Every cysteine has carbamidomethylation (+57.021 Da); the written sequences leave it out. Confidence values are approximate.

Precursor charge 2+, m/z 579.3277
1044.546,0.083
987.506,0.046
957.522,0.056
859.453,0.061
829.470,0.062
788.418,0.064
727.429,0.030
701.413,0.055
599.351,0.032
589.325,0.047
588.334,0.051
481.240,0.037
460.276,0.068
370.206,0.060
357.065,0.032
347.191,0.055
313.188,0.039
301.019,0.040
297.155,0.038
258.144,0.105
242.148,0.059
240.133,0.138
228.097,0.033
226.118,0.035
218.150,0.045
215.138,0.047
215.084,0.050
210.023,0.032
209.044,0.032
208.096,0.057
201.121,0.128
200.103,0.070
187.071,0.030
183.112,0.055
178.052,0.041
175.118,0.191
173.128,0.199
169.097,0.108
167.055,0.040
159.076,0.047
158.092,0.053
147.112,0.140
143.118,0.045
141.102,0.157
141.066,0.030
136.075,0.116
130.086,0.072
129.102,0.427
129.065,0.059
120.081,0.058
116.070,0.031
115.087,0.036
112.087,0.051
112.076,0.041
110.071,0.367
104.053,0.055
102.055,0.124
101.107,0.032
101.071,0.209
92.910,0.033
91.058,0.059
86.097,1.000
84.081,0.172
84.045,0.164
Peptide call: ISGAGALQIAEK, probability 99%
Mods: none | Chemical formula: C50H88N14O17 | Cleavages seen: 9 of 11 | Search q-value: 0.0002 | Protein: tRNA modification GTPase MnmE (trmE, A0A0K2G715) | Precursor neutral mass: 1156.641 Da | Order not shown by the fragments: G5-A6, A10-E11
Identified fragments: 84.045 (immonium E-H2O), 84.081 (immonium K-NH3), 86.097 (immonium L/I), 101.071 (immonium Q), 101.107 (immonium K), 102.055 (immonium E), 129.102 (y1-H2O), 130.086 (y1-NH3), 147.112 (y1), 173.128 (a2), 183.112 (b2-H2O), 200.103 (int. AGA), 201.121 (b2), 240.133 (b3-H2O), 242.148 (int. GAL), 258.144 (b3), 313.188 (int. ALQ), 347.191 (y3), 370.206 (int. GALQ), 460.276 (y4), 588.334 (y5), 701.413 (y6), 829.470 (y8), 957.522 (y10), 1044.546 (y11)

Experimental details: Biological source: Nitrospira moscoviensis. Conditions of this sample: run type: fraction series; strain: M-1; genome: NZ_CP011801.1; material: cells; medium: NOB mineral salts medium with nitrite; setting: membrane bioreactor, steady state; extract: soluble protein fraction, high pH reversed-phase fractionated; fraction: high pH fraction 3. Digestion of the proteins employed trypsin. The spectra were recorded on Q Exactive.